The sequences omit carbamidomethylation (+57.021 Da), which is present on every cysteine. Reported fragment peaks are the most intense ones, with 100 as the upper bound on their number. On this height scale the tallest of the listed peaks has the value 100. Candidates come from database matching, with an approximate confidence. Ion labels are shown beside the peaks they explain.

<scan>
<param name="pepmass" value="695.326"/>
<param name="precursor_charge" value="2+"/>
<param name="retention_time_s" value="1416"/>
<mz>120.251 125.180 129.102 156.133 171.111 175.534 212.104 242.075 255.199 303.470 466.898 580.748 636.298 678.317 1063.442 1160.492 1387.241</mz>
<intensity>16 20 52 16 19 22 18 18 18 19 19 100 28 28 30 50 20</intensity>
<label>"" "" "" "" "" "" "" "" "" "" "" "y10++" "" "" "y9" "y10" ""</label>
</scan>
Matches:
  KTPNEADEMAQR - low, 60%

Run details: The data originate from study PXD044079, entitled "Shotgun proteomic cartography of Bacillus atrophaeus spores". Biological source: Bacillus atrophaeus ATCC 9372. The enzyme used for digestion was trypsin. The spectra were recorded on Q Exactive HF.